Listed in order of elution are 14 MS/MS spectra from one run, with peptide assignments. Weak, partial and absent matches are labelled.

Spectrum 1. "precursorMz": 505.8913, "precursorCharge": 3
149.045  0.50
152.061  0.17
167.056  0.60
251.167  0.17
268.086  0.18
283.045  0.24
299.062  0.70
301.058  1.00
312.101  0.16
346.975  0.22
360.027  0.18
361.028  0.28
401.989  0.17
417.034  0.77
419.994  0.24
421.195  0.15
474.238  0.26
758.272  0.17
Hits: no reliable match

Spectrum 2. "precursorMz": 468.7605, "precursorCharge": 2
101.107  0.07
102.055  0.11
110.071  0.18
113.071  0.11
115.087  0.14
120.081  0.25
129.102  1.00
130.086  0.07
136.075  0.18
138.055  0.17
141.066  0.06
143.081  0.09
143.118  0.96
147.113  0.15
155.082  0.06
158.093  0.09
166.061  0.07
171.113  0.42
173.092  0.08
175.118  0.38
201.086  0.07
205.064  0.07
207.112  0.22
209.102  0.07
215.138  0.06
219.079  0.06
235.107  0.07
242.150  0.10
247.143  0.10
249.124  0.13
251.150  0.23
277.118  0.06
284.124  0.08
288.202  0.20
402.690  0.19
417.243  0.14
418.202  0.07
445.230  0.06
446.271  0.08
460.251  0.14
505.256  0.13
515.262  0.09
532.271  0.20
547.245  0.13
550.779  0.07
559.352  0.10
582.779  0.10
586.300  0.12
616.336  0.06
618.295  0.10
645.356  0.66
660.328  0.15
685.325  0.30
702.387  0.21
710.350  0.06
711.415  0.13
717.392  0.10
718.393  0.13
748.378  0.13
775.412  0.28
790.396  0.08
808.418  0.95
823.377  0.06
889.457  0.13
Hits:
* KYLDELR - 98%
Chemical formula: C42H69N11O13; Mass error: -1.3 ppm
Fragment assignments: 175.12 is y1+; 288.20 is y2+; 417.24 is y3+; 532.27 is y4+; 645.36 is y5+; 808.42 is y6+; 158.09 is y1-NH3+; 101.11 is a1+; 460.25 is precursor-NH3++; 102.06 is Imm-E; 136.08 is Imm-Y

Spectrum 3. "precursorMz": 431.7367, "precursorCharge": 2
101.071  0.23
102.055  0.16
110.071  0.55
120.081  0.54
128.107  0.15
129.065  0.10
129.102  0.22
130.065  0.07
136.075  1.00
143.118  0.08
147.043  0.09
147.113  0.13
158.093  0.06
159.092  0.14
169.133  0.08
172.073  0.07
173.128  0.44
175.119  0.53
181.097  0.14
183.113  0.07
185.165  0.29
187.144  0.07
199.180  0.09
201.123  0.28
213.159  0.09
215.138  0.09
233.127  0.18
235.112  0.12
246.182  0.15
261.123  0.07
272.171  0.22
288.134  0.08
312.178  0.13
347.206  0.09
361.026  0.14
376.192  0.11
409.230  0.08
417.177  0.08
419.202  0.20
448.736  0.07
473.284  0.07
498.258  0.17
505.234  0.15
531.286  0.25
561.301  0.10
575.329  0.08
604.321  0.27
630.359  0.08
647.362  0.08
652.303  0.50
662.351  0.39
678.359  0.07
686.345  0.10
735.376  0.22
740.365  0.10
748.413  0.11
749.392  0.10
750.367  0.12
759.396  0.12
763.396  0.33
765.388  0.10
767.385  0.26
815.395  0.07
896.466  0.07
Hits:
* VTTWEVK - 80%
* another sequence or form - 20%
Fragment assignments: 147.11 is y1+; 246.18 is y2+; 561.30 is y4+; 662.35 is y5+; 763.40 is y6+; 201.12 is b2+; 129.10 is y1-H2O+; 183.11 is b2-H2O+; 173.13 is a2+; 102.06 is Imm-E; 159.09 is Imm-W

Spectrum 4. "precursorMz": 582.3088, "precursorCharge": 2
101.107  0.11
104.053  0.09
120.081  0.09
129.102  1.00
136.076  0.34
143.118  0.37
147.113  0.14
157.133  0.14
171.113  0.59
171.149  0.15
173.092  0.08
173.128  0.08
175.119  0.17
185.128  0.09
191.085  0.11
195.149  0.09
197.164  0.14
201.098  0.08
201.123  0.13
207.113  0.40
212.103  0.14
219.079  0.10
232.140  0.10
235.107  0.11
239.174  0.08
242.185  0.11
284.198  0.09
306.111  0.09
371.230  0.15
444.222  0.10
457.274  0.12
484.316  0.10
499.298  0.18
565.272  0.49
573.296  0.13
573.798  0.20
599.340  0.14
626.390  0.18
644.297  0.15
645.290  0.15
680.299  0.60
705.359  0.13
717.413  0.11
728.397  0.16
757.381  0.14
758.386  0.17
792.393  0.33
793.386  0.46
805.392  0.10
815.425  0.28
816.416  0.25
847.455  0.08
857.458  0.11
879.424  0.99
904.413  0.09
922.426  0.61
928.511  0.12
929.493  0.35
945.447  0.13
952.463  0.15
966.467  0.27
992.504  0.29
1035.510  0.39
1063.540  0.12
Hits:
* KLLEDFNER - 40%
* KLELDFNER - 35%
* another sequence or form - 25%
Two adjacent residues could be the other way round.
Fragment assignments for the leading candidate: 175.12 is y1+; 565.27 is y4+; 680.30 is y5+; 922.43 is y7+; 1035.51 is y8+; 242.19 is b2+; 484.32 is b4+; 599.34 is b5+; 904.41 is y7-H2O+; 728.40 is b6-H2O+; 101.11 is a1+; 573.30 is precursor-H2O++; 573.80 is precursor-NH3++; 120.08 is Imm-F
Likely co-fragmented peptide: VAISSTM[Oxidation]GPGVK (2+, m/z 581.81): 147.11 is y1+; 171.11 is b2+; 284.20 is b3+; 371.23 is b4+; 457.27 is y5+; 705.36 is y7+; 792.39 is y8+; 879.42 is y9+; 992.50 is y10+; 1063.54 is y11+

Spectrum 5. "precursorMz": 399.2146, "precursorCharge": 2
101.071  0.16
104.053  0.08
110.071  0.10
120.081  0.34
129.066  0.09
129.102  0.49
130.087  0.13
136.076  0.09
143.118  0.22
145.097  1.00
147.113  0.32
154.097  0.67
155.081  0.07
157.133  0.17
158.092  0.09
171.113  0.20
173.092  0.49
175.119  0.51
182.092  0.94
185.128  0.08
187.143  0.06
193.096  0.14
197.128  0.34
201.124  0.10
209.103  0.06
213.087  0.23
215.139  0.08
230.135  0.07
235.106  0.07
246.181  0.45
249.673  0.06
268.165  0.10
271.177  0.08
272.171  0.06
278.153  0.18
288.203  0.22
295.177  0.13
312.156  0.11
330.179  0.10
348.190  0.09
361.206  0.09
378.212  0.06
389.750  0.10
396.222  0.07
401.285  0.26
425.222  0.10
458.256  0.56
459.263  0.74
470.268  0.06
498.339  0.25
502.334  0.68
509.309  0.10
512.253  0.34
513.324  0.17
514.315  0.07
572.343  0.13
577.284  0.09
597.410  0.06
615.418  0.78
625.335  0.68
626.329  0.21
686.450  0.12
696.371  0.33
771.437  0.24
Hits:
* TALSFMK - 98%
Chemical formula: C36H60N8O10S; Mass error: -0.8 ppm
Fragment assignments: 147.11 is y1+; 278.15 is y2+; 425.22 is y3+; 512.25 is y4+; 625.34 is y5+; 696.37 is y6+; 173.09 is b2+; 129.10 is y1-H2O+; 130.09 is y1-NH3+; 155.08 is b2-H2O+; 268.17 is b3-H2O+; 145.10 is a2+; 330.18 is int. LSF-H2O; 348.19 is int. LSF; 104.05 is Imm-M; 120.08 is Imm-F

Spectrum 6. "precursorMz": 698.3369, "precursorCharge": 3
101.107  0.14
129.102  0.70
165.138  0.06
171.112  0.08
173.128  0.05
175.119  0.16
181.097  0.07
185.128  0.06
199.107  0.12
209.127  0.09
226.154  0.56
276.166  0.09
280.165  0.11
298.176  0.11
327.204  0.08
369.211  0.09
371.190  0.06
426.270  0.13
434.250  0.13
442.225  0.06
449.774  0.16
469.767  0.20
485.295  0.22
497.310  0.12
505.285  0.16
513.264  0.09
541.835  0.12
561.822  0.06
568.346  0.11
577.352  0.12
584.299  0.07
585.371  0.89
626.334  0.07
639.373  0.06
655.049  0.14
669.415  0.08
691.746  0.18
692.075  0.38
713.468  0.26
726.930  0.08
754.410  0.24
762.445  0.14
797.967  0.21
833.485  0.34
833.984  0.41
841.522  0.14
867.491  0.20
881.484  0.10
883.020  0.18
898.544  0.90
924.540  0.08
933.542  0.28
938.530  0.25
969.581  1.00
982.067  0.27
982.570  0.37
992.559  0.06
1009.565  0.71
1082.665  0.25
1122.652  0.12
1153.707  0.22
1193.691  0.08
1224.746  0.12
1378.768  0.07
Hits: not identified
Some peaks fit a peptide that may have been co-isolated: KPTVAAADLAAIAGQKPVITR (3+, m/z 697.75): 175.12 is y1+; 226.15 is b2+; 276.17 is y2+; 327.20 is b3+; 426.27 is b4+; 497.31 is b5+; 568.35 is b6+; 585.37 is y5+; 713.47 is y6+; 754.41 is b8+; 841.52 is y7+; 867.49 is b9+; 898.54 is y8+; 938.53 is b10+; 969.58 is y9+; 1009.57 is b11+; 1082.67 is y10+; 1122.65 is b12+; 1153.71 is y11+; 1193.69 is b13+; 1224.75 is y12+; 1378.77 is b15+

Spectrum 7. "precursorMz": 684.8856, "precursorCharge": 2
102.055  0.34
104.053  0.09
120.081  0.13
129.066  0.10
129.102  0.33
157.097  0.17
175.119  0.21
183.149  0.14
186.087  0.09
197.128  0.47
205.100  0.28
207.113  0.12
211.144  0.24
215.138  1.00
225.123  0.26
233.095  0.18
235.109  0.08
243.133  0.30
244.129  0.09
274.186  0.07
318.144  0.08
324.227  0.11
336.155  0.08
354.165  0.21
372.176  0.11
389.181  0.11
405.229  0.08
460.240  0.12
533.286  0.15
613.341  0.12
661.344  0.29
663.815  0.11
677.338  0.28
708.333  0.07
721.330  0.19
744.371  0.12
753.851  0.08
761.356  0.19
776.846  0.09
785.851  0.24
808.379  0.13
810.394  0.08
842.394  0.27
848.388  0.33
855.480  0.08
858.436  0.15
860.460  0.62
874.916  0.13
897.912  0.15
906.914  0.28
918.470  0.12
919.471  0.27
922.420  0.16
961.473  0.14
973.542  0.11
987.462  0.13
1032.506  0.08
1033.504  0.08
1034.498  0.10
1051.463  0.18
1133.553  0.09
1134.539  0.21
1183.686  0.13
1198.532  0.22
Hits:
* GQPIIPYTINPR - 75%
* another sequence or form - 25%
Fragment assignments: 175.12 is y1+; 860.46 is y7+; 973.54 is y8+; 1183.69 is y10+; 186.09 is b2+
Likely co-fragmented peptide: EIELEDKFENM[Oxidation]GAQMVR (3+, m/z 685.66): 243.13 is b2+; 274.19 is y2+; 372.18 is b3+; 405.23 is y3+; 533.29 is y4+; 661.34 is y6+; 808.38 is y7+; 922.42 is y8+; 1051.46 is y9+; 1198.53 is y10+

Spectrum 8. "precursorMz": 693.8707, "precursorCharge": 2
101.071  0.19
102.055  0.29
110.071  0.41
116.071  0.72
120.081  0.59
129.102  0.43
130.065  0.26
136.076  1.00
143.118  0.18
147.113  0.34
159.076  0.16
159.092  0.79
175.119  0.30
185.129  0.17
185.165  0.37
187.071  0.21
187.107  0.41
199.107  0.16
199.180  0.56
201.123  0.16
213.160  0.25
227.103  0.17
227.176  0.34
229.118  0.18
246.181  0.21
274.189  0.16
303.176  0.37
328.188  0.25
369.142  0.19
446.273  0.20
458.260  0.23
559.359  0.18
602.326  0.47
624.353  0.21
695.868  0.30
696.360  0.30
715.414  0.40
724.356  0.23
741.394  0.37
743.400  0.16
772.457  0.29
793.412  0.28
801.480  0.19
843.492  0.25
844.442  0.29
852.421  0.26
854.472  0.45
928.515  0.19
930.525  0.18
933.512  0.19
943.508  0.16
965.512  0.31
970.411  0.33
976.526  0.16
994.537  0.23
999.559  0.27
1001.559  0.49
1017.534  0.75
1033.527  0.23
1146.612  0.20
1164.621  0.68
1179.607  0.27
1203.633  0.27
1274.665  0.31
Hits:
* QLSDDLLEQGLR - 45%
* DSLKGNGIGTPATR - 20%
* another sequence or form - 35%
The fragments do not clearly separate these candidates.
Fragment assignments for the leading candidate: 175.12 is y1+; 602.33 is y5+; 715.41 is y6+; 943.51 is y8+; 101.07 is a1+; 102.06 is Imm-E

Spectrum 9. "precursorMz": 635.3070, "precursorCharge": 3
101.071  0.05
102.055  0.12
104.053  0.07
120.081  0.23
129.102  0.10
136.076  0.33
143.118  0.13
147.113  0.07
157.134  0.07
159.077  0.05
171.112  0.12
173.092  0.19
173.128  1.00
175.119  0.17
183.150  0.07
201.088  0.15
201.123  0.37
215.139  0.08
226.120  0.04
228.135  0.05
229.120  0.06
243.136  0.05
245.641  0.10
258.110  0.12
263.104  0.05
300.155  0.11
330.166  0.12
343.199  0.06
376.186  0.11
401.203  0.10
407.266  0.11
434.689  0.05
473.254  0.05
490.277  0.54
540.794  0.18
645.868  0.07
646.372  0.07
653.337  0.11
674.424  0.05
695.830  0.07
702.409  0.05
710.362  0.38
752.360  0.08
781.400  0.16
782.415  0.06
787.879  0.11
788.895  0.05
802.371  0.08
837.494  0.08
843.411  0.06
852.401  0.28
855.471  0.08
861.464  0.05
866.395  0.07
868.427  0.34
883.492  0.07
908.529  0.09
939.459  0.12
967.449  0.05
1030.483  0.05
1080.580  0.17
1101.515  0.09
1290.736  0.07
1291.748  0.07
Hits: no peptide assigned

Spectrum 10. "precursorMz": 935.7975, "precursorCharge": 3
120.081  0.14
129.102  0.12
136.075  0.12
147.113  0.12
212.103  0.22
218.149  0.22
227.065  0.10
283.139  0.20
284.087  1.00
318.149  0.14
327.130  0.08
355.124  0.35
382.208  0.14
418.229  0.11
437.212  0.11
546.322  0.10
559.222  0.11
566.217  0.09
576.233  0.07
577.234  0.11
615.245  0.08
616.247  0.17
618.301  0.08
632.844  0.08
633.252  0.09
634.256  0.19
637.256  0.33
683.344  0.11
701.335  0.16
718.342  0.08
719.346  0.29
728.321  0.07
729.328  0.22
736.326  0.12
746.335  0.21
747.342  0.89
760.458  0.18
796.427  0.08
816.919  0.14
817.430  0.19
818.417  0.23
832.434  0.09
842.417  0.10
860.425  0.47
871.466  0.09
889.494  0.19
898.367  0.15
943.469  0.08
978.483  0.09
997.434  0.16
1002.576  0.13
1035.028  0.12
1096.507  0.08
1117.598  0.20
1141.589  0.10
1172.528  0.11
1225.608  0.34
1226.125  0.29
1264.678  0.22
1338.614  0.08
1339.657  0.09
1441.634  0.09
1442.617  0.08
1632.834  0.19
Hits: unassigned

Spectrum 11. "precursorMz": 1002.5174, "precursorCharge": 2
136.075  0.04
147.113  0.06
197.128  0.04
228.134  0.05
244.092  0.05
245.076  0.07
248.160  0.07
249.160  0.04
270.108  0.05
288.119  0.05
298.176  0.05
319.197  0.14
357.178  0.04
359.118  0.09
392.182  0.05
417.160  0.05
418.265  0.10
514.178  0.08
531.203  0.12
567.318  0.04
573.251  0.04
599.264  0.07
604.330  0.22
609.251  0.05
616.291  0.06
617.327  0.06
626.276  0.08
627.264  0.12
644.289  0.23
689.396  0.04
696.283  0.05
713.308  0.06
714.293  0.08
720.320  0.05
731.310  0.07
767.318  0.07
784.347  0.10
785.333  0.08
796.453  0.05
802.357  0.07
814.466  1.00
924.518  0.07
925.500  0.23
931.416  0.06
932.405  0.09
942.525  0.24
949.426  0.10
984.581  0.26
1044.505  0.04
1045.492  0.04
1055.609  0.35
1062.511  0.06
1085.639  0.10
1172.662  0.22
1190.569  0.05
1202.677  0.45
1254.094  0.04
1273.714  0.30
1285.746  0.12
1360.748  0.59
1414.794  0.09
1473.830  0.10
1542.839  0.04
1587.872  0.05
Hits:
* ASEENLSAFLQPIGEVATK - 55%
* ATDENLSAFLQPIGEVATK - 35%
The fragments do not clearly separate these candidates.
Fragment assignments for the leading candidate: 147.11 is y1+; 248.16 is y2+; 319.20 is y3+; 418.27 is y4+; 604.33 is y6+; 814.47 is y8+; 942.53 is y9+; 1055.61 is y10+; 1202.68 is y11+; 1273.71 is y12+; 1360.75 is y13+; 1473.83 is y14+; 1587.87 is y15+; 288.12 is b3+; 417.16 is b4+; 531.20 is b5+; 644.29 is b6+; 802.36 is b8+; 949.43 is b9+; 1062.51 is b10+; 1190.57 is b11+; 796.45 is y8-H2O+; 924.52 is y9-H2O+; 925.50 is y9-NH3+; 270.11 is b3-H2O+; 514.18 is b5-NH3+; 626.28 is b6-H2O+; 627.26 is b6-NH3+; 713.31 is b7-H2O+; 714.29 is b7-NH3+; 784.35 is b8-H2O+; 785.33 is b8-NH3+; 931.42 is b9-H2O+; 932.41 is b9-NH3+; 1044.51 is b10-H2O+; 1045.49 is b10-NH3+; 616.29 is a6+; 228.13 is int. NL; 244.09 is int. EN; 357.18 is int. ENL

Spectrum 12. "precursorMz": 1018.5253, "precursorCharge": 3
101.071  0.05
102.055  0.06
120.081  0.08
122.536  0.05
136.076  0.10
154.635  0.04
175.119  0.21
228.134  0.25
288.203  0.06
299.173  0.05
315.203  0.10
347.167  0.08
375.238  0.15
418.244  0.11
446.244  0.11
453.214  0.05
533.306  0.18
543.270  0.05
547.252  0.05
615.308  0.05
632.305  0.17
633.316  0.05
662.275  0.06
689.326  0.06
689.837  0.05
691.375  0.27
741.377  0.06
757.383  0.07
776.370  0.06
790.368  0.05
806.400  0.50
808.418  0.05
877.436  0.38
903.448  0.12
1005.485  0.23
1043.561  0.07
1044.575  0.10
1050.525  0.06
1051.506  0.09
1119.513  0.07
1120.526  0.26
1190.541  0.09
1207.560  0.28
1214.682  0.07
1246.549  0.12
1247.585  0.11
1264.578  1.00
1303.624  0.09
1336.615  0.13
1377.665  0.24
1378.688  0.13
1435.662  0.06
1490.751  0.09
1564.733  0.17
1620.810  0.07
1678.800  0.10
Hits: unidentified

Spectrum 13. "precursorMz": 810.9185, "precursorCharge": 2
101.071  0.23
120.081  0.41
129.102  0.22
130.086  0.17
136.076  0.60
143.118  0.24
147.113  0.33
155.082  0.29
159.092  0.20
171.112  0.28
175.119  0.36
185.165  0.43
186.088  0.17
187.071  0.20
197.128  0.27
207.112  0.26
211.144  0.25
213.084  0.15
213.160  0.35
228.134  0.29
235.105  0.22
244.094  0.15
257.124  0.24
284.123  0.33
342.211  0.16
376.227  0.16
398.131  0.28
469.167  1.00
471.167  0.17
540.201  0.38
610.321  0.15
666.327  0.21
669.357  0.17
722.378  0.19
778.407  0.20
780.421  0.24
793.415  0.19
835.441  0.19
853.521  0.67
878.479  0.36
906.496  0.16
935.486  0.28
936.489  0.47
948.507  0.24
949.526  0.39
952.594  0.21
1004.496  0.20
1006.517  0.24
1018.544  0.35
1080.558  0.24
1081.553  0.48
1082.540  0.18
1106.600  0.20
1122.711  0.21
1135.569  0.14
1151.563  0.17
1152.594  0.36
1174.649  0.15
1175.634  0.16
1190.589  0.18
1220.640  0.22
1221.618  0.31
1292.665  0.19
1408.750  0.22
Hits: unknown

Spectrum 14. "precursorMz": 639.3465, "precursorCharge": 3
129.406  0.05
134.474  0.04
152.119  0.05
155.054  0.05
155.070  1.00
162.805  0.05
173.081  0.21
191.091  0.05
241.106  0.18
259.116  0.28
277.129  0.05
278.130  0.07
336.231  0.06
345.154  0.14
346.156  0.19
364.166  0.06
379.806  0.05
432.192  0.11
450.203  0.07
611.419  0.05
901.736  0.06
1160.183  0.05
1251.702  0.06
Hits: none found

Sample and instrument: FASP (pure cultures, matrix 1) or S-Trap (matrices 2, 3) lysis and tryptic digestion, C18 desalting; peptides mixed at defined ratios; 1 µg on 75 cm C18 nanoLC, 140 min gradient, Orbitrap Exploris 480 DDA top15. Proteins were subjected to digestion with trypsin. Acquisition details: instrument Orbitrap Exploris 480, fragmentation HCD.